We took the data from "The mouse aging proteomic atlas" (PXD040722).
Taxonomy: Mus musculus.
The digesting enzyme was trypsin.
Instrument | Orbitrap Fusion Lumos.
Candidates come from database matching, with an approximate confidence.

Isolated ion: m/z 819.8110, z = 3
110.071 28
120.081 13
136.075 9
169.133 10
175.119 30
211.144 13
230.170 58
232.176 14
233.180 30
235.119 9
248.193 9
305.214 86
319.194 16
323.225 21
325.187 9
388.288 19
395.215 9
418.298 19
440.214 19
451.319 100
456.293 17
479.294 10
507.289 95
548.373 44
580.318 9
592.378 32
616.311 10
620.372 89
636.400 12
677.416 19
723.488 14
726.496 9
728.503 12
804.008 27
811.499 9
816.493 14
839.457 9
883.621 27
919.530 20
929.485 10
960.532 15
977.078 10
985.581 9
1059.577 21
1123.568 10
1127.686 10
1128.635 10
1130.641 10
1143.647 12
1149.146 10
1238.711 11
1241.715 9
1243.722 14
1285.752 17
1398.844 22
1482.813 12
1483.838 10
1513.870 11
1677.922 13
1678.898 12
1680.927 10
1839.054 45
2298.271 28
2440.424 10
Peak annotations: 451.32 [y(1) +K[+304.2071]] | 883.62 [y(2) +K[+304.2071]] | 1127.69 [y(4) +ED] | 1285.75 [y(6) +GT] | 1398.84 [y(7) +L] | 1513.87 [y(8) +D] | 919.53 [y(11)(2+) +PVQ] | 507.29 [b(1) +[+304.2071]-W[+15.9949]] | 620.37 [b(2) +L] | 816.49 [b(4) +PV] | 1059.58 [b(6) +QD] | 479.29 [a(1)] | 592.38 [a(2)] | 325.19 [internal PVQ] | 440.21 [internal PVQD] | 305.21 [tag ion]
Match: [+304.2071]-W[+15.9949]LPVQDLGTEDK[+304.2071]K[+304.2071] (fairly high)
PTMs: a TMTpro tag on the N-terminus, oxidation on W1, a TMTpro tag on K12 and a TMTpro tag on K13
Calculated mass: 2456.4097 Da
Explained intensity: 43%
Bonds covered: 9 of 12
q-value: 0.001
Observed mass: 2456.411 Da
Residues whose order the peaks leave open: P3-V4, G8-T9, E10-D11